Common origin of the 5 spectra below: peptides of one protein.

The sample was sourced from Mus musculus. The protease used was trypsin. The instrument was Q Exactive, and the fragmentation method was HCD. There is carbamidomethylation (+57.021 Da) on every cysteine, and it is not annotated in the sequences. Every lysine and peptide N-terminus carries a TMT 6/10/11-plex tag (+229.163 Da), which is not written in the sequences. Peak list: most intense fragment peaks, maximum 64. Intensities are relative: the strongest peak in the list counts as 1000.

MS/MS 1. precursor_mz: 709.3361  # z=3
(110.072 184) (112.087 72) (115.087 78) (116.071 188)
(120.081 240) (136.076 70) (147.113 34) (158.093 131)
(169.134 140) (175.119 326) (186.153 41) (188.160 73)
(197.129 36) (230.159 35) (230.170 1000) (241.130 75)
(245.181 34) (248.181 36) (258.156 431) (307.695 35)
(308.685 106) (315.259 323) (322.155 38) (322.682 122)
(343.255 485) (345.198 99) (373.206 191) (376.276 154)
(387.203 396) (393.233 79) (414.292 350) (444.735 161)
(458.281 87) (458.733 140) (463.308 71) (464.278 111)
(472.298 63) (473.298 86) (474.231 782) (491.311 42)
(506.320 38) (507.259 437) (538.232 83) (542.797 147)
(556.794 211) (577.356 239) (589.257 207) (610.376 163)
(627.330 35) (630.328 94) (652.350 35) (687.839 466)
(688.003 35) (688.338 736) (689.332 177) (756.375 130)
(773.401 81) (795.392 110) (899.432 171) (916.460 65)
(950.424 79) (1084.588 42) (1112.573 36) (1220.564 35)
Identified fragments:
175.119 y1
322.155 y2
538.232 y4
322.682 b3^2+
773.401 b4
387.203 b4^2+
916.460 b5
458.733 b5^2+
507.259 b6^2+
1112.573 b7
556.794 b7^2+
630.328 b8^2+
687.839 b9^2+
158.093 y1-17
258.156 y2-64
474.231 y4-64
589.257 y5-64
950.424 y8-64
627.330 b3-17
756.375 b4-17
899.432 b5-17
1084.588 a7
688.003 prec-64^3+
112.087 R-17 immonium
120.081 F immonium
230.170 intact tag
688.338 b9^2+ iso1
Sequence: EREEE(me)PVFDVDSEM(ox)R
Chance of being right: 90%

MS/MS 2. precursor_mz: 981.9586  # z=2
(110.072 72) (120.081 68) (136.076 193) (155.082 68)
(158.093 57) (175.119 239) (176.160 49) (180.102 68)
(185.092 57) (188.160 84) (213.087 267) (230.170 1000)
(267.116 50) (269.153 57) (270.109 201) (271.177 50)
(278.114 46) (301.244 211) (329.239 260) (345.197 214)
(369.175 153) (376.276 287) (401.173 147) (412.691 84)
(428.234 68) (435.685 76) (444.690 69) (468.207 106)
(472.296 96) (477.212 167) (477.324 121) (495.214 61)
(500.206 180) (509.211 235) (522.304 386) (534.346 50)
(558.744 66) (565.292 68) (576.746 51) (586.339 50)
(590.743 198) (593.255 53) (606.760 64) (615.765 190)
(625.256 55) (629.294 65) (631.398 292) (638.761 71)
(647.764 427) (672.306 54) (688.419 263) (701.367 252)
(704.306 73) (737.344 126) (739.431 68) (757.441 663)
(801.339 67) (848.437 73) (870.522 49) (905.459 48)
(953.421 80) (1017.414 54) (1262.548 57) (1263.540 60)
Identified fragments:
175.119 y1
522.304 y4
1262.548 y11
329.239 b1
472.296 b2
586.339 b3
701.367 b4
848.437 b5
905.459 b6
158.093 y1-17
271.177 y2-17
953.421 y8-18
477.212 y8-18^2+
301.244 a1
120.081 F immonium
136.076 Y immonium
230.170 intact tag
1263.540 y11 iso1
Sequence: VE(me)NDFGSSSCDAYLR
Chance of being right: 90%

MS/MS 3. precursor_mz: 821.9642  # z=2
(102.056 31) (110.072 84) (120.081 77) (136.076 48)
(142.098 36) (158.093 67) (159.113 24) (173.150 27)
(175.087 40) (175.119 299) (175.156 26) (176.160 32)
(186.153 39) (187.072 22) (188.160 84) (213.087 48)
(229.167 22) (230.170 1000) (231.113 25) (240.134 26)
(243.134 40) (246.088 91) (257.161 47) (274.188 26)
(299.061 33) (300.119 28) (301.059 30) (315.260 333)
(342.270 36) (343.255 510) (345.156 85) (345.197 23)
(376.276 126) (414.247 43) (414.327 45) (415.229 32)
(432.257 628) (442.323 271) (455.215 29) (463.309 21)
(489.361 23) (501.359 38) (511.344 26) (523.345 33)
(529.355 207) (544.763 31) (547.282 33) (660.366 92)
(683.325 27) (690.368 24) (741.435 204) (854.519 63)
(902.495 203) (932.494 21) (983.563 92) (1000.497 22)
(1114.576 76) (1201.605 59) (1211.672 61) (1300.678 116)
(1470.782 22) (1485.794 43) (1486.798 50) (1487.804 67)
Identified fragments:
175.119 y1
274.188 y2
432.257 y4
547.282 y5
660.366 y6
902.495 y8
1114.576 y10
1201.605 y11
1300.678 y12
343.255 b1
442.323 b2
529.355 b3
741.435 b5
854.519 b6
983.563 b7
1211.672 b9
158.093 y1-17
257.161 y2-17
414.247 y4-18
415.229 y4-17
1000.497 y9-17
511.344 b3-18
315.260 a1
414.327 a2
501.359 a3
187.072 int. DA
213.087 int. PD
243.134 int. LQ(deam)
300.119 int. SPD
455.215 int. PDLQ(deam)
683.325 int. PDLQ(deam)LD
230.170 intact tag
Sequence: IVSPDLQ(deam)LDASVR
Chance of being right: 99%

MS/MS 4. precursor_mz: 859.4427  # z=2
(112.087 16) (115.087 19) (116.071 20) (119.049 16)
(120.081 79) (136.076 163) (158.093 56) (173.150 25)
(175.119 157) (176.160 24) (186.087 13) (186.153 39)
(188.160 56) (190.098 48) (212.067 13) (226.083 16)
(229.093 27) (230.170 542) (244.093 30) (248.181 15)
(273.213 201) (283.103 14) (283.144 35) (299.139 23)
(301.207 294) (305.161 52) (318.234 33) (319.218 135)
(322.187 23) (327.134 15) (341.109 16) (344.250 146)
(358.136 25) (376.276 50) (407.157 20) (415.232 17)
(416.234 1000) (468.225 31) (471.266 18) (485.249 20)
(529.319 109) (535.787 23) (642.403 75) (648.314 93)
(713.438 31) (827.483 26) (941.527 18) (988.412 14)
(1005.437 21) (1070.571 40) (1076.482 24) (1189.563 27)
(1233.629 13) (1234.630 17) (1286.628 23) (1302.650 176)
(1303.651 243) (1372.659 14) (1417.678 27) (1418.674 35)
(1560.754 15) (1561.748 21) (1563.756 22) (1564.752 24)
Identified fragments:
175.119 y1
322.187 y2
485.249 y3
648.314 y4
1005.437 y7
1076.482 y8
1189.563 y9
1302.650 y10
1417.678 y11
301.207 b1
416.234 b2
529.319 b3
642.403 b4
713.438 b5
827.483 b6
941.527 b7
1070.571 b8
1233.629 b9
158.093 y1-17
305.161 y2-17
468.225 y3-17
988.412 y7-17
273.213 a1
186.087 int. AN
226.083 int. NE-18
229.093 int. NN
244.093 int. NE
299.139 int. YY-28
327.134 int. YY
358.136 int. NNE
407.157 int. NEY
112.087 R-17 immonium
120.081 F immonium
136.076 Y immonium
230.170 intact tag
1234.630 b9 iso1
1303.651 y10 iso1
1418.674 y11 iso1
Sequence: AN(deam)LLANNEYYFR
Chance of being right: 99%

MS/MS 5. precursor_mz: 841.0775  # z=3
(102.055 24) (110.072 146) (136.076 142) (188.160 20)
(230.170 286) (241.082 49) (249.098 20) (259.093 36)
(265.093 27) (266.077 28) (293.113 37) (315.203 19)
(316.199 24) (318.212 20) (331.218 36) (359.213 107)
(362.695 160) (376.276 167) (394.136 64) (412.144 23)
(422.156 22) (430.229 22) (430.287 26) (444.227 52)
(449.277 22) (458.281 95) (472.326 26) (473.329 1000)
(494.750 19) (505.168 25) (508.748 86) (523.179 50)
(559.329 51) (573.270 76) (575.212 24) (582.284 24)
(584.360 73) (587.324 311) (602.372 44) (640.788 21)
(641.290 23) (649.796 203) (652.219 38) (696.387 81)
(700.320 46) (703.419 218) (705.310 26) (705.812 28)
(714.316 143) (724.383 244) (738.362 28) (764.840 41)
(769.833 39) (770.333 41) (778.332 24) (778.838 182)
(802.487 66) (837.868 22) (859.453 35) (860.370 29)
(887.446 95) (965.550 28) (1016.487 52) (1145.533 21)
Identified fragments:
376.276 y1
473.329 y2
602.372 y3
703.419 y4
802.487 y5
965.550 y6
359.213 b1
458.281 b2
587.324 b3
724.383 b4
362.695 b4^2+
887.446 b5
444.227 b5^2+
1016.487 b6
508.748 b6^2+
1145.533 b7
573.270 b7^2+
649.796 b8^2+
714.316 b9^2+
778.838 b10^2+
860.370 b11^2+
584.360 y3-18
640.788 b8-18^2+
705.310 b9-18^2+
769.833 b10-18^2+
331.218 a1
430.287 a2
559.329 a3
696.387 a4
859.453 a5
241.082 int. EE-18
259.093 int. EE
293.113 int. YE
394.136 int. EEH(ox)-18
412.144 int. EEH(ox)
422.156 int. YEE
575.212 int. YEEH(ox)
102.055 E immonium
110.072 H immonium
136.076 Y immonium
230.170 intact tag
641.290 b8-18^2+ iso1
705.812 b9-18^2+ iso1
770.333 b10-18^2+ iso1
Sequence: EVEHYEEH(ox)EEYVTEPK
Chance of being right: 90%

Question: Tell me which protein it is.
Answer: Titin (Ttn, A2ASS6).